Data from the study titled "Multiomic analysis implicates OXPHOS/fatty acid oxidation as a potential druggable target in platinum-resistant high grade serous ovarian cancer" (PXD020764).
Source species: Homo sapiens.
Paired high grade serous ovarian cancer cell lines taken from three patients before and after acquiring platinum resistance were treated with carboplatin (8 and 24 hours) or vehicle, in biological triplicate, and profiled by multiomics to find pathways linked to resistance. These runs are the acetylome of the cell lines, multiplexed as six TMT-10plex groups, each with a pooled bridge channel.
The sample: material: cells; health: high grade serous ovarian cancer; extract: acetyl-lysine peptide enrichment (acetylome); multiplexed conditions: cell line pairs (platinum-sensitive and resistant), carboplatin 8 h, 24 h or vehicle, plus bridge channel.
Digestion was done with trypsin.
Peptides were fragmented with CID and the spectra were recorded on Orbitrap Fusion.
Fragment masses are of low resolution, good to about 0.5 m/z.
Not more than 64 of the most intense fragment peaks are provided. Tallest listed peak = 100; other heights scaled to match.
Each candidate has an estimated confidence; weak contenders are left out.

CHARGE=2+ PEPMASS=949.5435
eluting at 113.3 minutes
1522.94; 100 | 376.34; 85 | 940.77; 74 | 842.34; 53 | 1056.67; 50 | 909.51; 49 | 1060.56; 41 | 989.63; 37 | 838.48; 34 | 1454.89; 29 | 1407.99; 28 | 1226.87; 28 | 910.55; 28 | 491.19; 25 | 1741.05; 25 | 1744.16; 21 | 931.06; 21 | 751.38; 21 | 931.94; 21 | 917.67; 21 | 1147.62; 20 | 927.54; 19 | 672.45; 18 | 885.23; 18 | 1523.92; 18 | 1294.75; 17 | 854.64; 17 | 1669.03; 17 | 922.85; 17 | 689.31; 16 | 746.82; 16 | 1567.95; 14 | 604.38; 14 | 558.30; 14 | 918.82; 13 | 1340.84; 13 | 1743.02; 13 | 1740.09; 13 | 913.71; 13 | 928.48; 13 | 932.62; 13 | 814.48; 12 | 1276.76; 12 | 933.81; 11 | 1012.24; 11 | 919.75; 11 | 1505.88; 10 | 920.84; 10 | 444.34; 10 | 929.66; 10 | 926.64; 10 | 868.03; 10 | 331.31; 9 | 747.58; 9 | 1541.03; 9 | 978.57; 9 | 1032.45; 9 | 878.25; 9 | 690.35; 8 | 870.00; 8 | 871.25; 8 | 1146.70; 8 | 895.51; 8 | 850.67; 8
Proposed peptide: (tmt)-TLNNK(ac)FASFIDK(tmt) (confident)
Modified residues: a TMT 6/10/11-plex tag on the N-terminus, acetylation on K5 and a TMT 6/10/11-plex tag on K12; Molecular formula: C82[13C]8H142N18[15N]2O24; Calculated mass: 1897.0715 Da; Mass error: +0.5 ppm; Cleavages seen: 11 of 11; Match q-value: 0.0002; Order taken from the database: none
Matched peaks: 1522.94 (b11); 376.34 (y1); 940.77 (p-H2O^2); 842.34 (b5); 1056.67 (y7); 909.51 (y6); 1060.56 (b7); 989.63 (b6); 838.48 (y5); 1454.89 (y10); 1407.99 (b10); 1226.87 (y8); 910.55 (y6 M+1); 491.19 (y2); 751.38 (y4); 1147.62 (b8); 672.45 (b4); 1523.92 (b11 M+1); 1294.75 (b9); 1567.95 (y11); 604.38 (y3); 558.30 (b3); 1340.84 (y9); 814.48 (a5); 1276.76 (b9-H2O); 1505.88 (b11-NH3); 444.34 (b2); 331.31 (b1)